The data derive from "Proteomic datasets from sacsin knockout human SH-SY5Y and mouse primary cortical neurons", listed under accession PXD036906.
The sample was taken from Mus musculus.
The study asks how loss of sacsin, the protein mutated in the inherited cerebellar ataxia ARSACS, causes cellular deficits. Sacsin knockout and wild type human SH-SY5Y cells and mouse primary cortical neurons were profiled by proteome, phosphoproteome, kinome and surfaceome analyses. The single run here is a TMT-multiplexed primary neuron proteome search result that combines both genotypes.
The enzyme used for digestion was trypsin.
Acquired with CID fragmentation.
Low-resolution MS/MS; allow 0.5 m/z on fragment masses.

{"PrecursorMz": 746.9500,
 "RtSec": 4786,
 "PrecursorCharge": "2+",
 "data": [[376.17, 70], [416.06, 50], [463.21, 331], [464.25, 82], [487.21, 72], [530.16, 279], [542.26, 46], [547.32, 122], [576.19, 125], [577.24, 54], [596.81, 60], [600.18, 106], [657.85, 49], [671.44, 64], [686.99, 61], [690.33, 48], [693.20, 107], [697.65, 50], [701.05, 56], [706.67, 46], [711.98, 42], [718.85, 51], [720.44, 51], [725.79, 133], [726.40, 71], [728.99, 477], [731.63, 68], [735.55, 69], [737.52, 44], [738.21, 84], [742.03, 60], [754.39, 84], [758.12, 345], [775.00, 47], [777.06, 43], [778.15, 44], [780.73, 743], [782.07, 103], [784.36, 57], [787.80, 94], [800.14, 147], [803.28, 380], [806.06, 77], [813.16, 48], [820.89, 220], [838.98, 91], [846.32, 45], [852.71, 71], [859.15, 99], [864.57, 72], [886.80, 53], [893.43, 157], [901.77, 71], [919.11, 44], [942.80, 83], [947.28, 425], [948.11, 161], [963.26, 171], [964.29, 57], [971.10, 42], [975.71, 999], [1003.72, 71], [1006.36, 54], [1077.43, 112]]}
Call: (+229.16)-WAISLYPGK(+229.16)
Certainty: very likely, 90%
Elemental formula: C67[13C]8H115N13[15N]2O16 | Bonds covered: 6 of 8 | Neutral mass: 1491.885 Da | Order not fixed by the main ion series: S4-L5, P7-G8
Fragment matches:
376.17 y1
530.16 y3
693.20 y4
893.43 y6
1006.36 y7
1077.43 y8
487.21 b2
600.18 b3
963.26 b6
964.29 b6 iso1